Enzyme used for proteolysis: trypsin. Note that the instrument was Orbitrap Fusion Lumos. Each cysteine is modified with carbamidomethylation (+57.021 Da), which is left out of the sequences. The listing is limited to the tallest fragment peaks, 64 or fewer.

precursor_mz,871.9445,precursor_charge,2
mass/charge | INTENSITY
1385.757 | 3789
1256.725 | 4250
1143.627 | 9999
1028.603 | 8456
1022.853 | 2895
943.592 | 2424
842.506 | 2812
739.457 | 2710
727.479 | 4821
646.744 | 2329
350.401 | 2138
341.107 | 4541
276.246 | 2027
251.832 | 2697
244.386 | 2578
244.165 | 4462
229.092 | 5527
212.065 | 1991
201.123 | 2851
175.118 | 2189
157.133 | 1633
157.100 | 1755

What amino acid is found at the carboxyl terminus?
It is arginine (R).

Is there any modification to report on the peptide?
Negative.

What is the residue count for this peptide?
A total of 16 residues.

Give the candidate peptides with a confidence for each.
NNEEIDSVDLAIAIAR
ID confidence: 99%

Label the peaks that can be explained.
y11 1143.627 | y10 1028.603 | b2 229.092 | y7 727.479 | b3-NH3 341.107 | y12 1256.725 | y13 1385.757 | y8 842.506 | y1 175.118 | b2-NH3 212.065

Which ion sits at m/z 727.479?
The peak at m/z 727.479 belongs to y7, i.e. the last 7 residues (LAIAIAR), charge 1+.